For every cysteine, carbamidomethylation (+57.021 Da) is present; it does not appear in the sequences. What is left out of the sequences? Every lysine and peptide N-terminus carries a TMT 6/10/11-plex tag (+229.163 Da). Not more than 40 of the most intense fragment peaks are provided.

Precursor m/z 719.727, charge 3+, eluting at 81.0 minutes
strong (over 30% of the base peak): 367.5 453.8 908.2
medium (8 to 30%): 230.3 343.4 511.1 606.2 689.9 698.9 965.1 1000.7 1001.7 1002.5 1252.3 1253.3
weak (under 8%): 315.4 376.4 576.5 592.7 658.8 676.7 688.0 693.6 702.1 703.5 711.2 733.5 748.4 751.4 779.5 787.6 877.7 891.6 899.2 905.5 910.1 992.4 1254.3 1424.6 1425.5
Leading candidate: LPCICTYN(deam)GDKK
How sure: firm
Other candidates: none close
Mods: deamidation on N8; Monoisotopic mass: 2156.1578 Da; Intensity explained: 64%; Protein match: Striatin-3 (STRN3, Q13033); Protein positions: 619-630; Precursor neutral mass: 2156.159 Da; Stretches of unproven order: P2-C3, I4-T6, G9-D10
Assigned peaks:
b1	343.4
y2 2+	367.5
y1	376.4
y4 2+	453.8
y5 2+	511.1
y6 2+	592.7
y2	733.5
y9 2+	779.5
b11 2+	891.6
y4	905.5
y11 2+	908.2
y5-H2O	1002.5
b8	1252.3
b8 M+1	1253.3
b10	1424.6
b10 M+1	1425.5

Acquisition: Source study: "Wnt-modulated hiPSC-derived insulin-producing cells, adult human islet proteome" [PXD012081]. The sample was sourced from Homo sapiens. Sample details: run type: fraction series; material: hiPSC-derived pancreatic endocrine cells and adult pancreatic islets (mixed in TMT pool); extract: basic pH reversed-phase peptide fraction. Peptides were produced with trypsin as the protease. Fragmentation by CID; spectra measured on Orbitrap Fusion. Low-resolution MS/MS; allow 0.5 m/z on fragment masses.